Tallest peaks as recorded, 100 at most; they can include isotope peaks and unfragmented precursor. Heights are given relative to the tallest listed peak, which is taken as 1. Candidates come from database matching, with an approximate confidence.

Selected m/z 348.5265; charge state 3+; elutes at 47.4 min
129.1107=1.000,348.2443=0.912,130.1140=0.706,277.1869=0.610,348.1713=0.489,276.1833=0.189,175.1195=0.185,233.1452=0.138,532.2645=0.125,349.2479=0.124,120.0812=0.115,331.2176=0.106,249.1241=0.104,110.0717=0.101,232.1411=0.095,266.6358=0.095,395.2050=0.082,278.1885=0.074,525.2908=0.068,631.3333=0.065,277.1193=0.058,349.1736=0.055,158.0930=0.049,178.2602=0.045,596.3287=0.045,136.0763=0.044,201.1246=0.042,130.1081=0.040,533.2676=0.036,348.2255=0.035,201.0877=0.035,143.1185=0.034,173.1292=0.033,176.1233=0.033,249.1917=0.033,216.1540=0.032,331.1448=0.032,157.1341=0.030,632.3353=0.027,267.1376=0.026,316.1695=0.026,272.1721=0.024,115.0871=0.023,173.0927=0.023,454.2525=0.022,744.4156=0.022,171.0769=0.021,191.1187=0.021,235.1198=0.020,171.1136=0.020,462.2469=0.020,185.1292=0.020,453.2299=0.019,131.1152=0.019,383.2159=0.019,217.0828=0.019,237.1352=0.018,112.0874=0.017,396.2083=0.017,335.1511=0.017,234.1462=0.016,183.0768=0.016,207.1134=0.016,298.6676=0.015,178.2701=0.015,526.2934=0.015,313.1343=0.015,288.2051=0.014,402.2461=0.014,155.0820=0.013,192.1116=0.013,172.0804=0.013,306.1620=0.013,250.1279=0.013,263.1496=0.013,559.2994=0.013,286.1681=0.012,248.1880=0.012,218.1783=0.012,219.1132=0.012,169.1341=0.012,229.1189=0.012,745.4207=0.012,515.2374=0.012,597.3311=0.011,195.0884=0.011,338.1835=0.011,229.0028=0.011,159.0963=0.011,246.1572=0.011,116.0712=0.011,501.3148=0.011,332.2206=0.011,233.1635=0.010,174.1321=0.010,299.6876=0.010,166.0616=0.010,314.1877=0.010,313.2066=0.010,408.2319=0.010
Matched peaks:
110.0717: imm(H)
112.0874: imm(R-NH3)
136.0763: imm(Y)
158.0930: y1-NH3
159.0963: y1-NH3 M+1
175.1195: y1
176.1233: y1 M+1
201.1246: a2
229.1189: b2
266.6358: y4(2+)
267.1376: y4(2+) M+1
316.1695: y5(2+)
338.1835: y2
395.2050: y3
396.2083: y3 M+1
408.2319: y7(2+)
515.2374: y4-NH3
532.2645: y4
533.2676: y4 M+1
631.3333: y5
632.3353: y5 M+1
744.4156: y6
745.4207: y6 M+1
Peptide call: VEALVHGYR
Certainty: confident
Theoretical neutral mass: 1042.5560 Da
Precursor error: +1.6 ppm
Bonds covered: 7 of 8
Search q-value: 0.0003
Protein match: glutathione-specific gamma-glutamylcyclotransferase (chaC, Q2K3N2)
Protein's organism: Rhizobium etli

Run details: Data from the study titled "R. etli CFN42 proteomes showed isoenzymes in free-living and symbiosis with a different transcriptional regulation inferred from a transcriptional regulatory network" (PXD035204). Organism(s): Rhizobium etli CFN 42. Recorded for this sample: strain: CFN42; material: free-living cells; setting: free-living culture; time: 6 h growth; medium: minimal medium with ammonium chloride and succinate. Proteolysis: trypsin. Mass spectrometer LTQ, fragmentation HCD.